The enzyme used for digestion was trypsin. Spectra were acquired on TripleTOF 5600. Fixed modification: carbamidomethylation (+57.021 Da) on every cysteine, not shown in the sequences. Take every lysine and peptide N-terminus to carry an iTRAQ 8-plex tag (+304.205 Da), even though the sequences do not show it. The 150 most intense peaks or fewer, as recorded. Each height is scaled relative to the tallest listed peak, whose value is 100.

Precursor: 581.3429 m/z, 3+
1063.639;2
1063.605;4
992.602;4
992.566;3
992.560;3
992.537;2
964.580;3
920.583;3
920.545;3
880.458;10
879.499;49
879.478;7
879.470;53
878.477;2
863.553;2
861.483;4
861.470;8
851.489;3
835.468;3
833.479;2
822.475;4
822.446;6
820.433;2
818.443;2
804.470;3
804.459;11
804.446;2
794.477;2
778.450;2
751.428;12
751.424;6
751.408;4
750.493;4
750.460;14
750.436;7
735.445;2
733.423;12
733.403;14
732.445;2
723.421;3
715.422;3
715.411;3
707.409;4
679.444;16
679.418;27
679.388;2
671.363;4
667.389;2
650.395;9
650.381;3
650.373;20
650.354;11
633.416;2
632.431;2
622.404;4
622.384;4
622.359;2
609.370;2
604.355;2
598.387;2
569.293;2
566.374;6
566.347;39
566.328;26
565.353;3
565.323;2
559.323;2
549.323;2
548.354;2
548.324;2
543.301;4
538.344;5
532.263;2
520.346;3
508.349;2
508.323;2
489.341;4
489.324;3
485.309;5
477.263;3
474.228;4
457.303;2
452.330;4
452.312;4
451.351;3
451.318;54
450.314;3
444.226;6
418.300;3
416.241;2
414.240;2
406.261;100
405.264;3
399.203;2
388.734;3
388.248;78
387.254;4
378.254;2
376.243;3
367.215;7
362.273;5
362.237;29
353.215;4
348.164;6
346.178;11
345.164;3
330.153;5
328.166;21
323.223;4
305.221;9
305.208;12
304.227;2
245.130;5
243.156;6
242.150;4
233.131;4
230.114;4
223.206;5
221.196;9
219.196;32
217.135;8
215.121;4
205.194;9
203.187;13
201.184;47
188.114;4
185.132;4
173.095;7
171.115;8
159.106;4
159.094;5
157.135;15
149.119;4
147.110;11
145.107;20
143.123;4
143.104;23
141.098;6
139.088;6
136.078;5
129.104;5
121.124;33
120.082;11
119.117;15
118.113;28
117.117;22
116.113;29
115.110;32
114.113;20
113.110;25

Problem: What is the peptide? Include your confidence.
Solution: TPFTAGLALDK [firm]

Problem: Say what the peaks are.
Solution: y1 = 451.318, y2 = 566.347, y3 = 679.418, y4 = 750.460, y5 = 863.553, y6 = 920.583, b1 = 406.261, b3 = 650.381, b4 = 751.428, b5 = 822.475, b6 = 879.478, b7 = 992.566, b8 = 1063.605, y2-H2O = 548.324, y2-NH3 = 549.323, y4-H2O = 732.445, b2-H2O = 485.309, b4-H2O = 733.423, b5-H2O = 804.459, b6-H2O = 861.483, a3 = 622.384, a6 = 851.489, a7 = 964.580, internal TAG = 230.114, internal AGL = 242.150, internal PFT-H2O = 328.166, internal PFT = 346.178, tag reporter = 113.110, tag reporter = 114.113, tag reporter = 115.110, tag reporter = 116.113, tag reporter = 117.117, tag reporter = 118.113, tag reporter = 119.117

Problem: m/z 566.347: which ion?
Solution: m/z 566.347 represents y2, namely the last 2 residues (DK), charge 1+.

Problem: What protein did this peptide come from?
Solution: Dihydrolipoyl dehydrogenase (Ahy_B01g055422, A0A445AW73), residues 317 to 327; number of other genes with the same peptide: 1.